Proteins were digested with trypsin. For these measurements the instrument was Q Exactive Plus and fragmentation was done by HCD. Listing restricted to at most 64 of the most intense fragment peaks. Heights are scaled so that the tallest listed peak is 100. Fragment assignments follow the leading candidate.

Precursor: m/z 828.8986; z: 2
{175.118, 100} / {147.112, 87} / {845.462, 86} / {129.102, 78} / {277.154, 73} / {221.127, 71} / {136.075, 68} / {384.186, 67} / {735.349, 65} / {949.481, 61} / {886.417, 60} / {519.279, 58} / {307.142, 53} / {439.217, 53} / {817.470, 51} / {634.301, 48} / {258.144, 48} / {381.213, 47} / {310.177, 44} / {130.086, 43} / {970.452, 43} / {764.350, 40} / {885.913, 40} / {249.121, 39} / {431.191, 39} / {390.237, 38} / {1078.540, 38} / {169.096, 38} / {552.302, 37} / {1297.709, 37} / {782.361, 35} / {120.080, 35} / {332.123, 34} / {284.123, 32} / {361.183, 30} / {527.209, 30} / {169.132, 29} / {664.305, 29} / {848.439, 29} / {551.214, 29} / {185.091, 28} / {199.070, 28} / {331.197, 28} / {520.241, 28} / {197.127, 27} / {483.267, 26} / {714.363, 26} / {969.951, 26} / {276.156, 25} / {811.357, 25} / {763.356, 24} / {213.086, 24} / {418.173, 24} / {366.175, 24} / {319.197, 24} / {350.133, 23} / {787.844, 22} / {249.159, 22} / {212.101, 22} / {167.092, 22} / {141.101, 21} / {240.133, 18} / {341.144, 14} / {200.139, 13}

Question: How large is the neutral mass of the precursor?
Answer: First m/z − 1.00728, then × 2: 1655.783 Da.

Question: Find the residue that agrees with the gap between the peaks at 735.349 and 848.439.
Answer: The difference is 113.090, which corresponds to leucine or isoleucine (L/I), residue mass 113.084.

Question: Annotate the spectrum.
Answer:
- y1 +K, 147.112
- y3 +TA, 319.197
- y5 +AE, 519.279
- y6 +N[Deamidated], 634.301
- y7 +T, 735.349
- y8 +I, 848.439
- y9 +T, 949.481
- y10 +E, 1078.540
- b2 +TF, 249.121
- y1-H2O, 129.102
- y1-NH3, 130.086
- y2-H2O, 200.139
- a2, 221.127
- Imm-F, 120.080

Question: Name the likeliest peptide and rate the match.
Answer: {"TFTTQETITN[Deamidated]AETAK": "high"}

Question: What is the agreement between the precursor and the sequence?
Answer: From the calculated m/z, 828.9018, an error of -3.8 ppm follows.

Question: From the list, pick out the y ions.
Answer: y1, y3, y5, y6, y7, y8, y9 and y10.

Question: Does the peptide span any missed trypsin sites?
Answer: No site was missed.

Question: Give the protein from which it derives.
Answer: Glucose-6-phosphate isomerase (Gpi, P06745), residues 212 to 226 (other genes whose proteins hold it: 1).